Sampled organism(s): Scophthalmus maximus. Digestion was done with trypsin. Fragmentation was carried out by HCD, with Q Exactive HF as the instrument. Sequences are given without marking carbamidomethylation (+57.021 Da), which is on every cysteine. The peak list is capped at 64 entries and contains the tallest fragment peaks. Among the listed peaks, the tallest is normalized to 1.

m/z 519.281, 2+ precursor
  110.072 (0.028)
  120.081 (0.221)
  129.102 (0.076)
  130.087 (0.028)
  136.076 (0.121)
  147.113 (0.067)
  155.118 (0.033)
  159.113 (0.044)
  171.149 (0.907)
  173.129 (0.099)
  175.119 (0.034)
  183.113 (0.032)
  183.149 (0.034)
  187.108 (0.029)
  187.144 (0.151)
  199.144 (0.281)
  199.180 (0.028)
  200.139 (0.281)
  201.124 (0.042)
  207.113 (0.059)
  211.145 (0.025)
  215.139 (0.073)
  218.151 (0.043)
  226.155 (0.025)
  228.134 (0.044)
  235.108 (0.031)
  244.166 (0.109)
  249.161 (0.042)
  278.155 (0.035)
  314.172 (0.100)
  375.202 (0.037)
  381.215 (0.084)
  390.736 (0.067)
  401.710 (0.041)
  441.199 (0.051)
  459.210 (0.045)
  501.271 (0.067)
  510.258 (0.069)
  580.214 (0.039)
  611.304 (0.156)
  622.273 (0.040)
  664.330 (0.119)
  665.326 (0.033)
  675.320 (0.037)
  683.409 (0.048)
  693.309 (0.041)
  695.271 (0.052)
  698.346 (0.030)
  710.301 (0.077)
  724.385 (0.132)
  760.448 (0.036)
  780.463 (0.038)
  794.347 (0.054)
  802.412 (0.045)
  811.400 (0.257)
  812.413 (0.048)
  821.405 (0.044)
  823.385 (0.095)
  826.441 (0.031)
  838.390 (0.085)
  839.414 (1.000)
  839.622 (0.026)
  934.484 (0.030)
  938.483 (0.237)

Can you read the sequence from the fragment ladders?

The neutral mass is 1036.547 Da for the 2+ precursor at m/z 519.281.

Series: y; read from: C-terminus; start: water plus a proton (19.018):
y1 147.113: +128.095 = K
y2 218.151: +71.038 = A
y3 381.215: +163.064 = Y
y4 510.258: +129.043 = E
y5 611.304: +101.046 = T
y6 724.385: +113.081 = L/I
y7 839.414: +115.029 = D
y8 938.483: +99.069 = V
The whole peptide (MH+) lies 99.07 above the last y ion, matching V

b ladder as read from the N-terminus, with a proton (1.007) as the base:
b2 199.144: +198.137 = tentatively V + V
b3 314.172: +115.028 = D

The matched sequence, VVDLTEYAK, has a theoretical mass of 1036.544 Da. Caveat: nothing in these steps tells L from I.

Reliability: 99%
Annotated peaks: 839.41 y7, 171.15 a2, 200.14 y2-H2O, 199.14 b2, 938.48 y8, 611.30 y5, 187.14 LT-CO internal, 724.39 y6, 136.08 imm Y, 314.17 b3, 381.22 y3, 129.10 y1-H2O, 215.14 LT internal, 510.26 y4, 147.11 y1, 207.11 YA-CO internal, 459.21 DLTE internal, 821.41 y7-H2O, 218.15 y2, 201.12 y2-NH3, 235.11 YA internal, 130.09 y1-NH3